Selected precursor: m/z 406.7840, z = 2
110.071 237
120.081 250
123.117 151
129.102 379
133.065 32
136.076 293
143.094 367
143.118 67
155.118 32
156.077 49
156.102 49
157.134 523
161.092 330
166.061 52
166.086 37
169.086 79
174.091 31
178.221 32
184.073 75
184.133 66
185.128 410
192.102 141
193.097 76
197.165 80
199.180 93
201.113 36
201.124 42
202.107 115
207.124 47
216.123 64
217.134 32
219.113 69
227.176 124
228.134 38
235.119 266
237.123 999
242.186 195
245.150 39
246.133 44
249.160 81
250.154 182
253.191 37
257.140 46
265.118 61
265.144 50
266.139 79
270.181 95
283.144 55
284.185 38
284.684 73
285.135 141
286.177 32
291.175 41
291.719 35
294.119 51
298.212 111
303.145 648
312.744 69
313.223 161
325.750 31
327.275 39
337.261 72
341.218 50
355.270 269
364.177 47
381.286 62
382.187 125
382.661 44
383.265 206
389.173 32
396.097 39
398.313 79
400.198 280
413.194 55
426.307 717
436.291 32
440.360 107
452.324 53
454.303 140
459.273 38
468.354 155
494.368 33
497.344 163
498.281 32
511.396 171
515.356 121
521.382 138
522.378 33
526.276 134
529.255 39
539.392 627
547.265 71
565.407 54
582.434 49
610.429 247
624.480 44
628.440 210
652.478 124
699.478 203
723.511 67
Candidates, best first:
1) IALKLIAA | almost certain
Calculated mass: 811.5531 Da
Error: +0.4 ppm
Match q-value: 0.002
Neutral mass: 811.553 Da
What each peak is:
- 157.13: a_2
- 161.09: y_2
- 185.13: b_2
- 298.21: b_3
- 313.22: ALK internal
- 355.27: LKL internal
- 398.31: a_4
- 426.31: b_4
- 468.35: LKLI internal
- 511.40: a_5
- 515.36: y_5
- 521.38: b_5-18
- 539.39: b_5
- 624.48: a_6
- 628.44: y_6
- 652.48: b_6
- 699.48: y_7
- 723.51: b_7

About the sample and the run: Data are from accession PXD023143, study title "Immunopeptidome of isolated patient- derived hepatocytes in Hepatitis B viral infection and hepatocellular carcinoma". Sampled organism(s): Homo sapiens. HLA-I immunoprecipitation from isolated hepatocytes; peptides eluted with 0.15% TFA, 10 kDa filtered, C18/HLB desalted; nanoLC (50 cm C18, 2 h gradient) on Orbitrap Fusion Lumos, positive mode, DDA with HCD fragmentation. Sample details: extract: HLA-I bound peptides (immunoprecipitation). No protease step here; the peptides were measured undigested. Instrument: Orbitrap Fusion Lumos, HCD.